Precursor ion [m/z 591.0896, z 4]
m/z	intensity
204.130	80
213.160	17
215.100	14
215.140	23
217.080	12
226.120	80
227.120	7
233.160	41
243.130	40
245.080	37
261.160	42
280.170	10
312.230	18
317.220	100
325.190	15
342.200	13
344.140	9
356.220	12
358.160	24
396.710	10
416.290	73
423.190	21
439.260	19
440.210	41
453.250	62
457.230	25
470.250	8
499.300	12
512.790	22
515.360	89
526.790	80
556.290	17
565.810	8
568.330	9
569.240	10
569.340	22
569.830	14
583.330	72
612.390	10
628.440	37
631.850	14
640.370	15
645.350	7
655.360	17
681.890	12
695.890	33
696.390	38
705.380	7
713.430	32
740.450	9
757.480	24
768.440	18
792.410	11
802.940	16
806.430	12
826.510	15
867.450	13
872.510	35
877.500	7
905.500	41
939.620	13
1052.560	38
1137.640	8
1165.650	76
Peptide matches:
  IFVTHGIHFLPQVDEIVVLGK, 99%
PTMs: none | Mass error: +1.5 ppm | Matched intensity: 64% | Backbone bonds with an ion: 14 of 20 | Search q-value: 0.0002 | Observed mass: 2360.329 Da
Annotated peaks:
204.130	80	unassigned
213.160	17	internal IV
215.100	14	unassigned
215.140	23	unassigned
217.080	12	unassigned
226.120	80	internal PQ
227.120	7	unassigned
233.160	41	unassigned
243.130	40	unassigned
245.080	37	unassigned
261.160	42	b2
280.170	10	unassigned
312.230	18	internal IVV
317.220	100	y3
325.190	15	internal PQV
342.200	13	internal EIV
344.140	9	unassigned
356.220	12	unassigned
358.160	24	internal DEI
396.710	10	unassigned
416.290	73	y4
423.190	21	unassigned
439.260	19	unassigned
440.210	41	unassigned
453.250	62	b8++
457.230	25	internal VDEI
470.250	8	unassigned
499.300	12	unassigned
512.790	22	unassigned
515.360	89	y5
526.790	80	b9++
556.290	17	unassigned
565.810	8	unassigned
568.330	9	unassigned
569.240	10	unassigned
569.340	22	unassigned
569.830	14	unassigned
583.330	72	b10++
612.390	10	unassigned
628.440	37	y6
631.850	14	b11++
640.370	15	unassigned
645.350	7	unassigned
655.360	17	b6
681.890	12	unassigned
695.890	33	b12++
696.390	38	b12++ iso1
705.380	7	unassigned
713.430	32	unassigned
740.450	9	y7-NH3
757.480	24	y7
768.440	18	b7
792.410	11	unassigned
802.940	16	b14++
806.430	12	unassigned
826.510	15	unassigned
867.450	13	b15++
872.510	35	y8
877.500	7	a8
905.500	41	b8
939.620	13	unassigned
1052.560	38	b9
1137.640	8	unassigned
1165.650	76	b10

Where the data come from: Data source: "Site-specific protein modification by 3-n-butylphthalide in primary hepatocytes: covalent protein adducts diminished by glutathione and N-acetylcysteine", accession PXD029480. The analysed material came from Rattus norvegicus. Enzymatic digestion was performed using trypsin. The instrument was Q Exactive HF-X.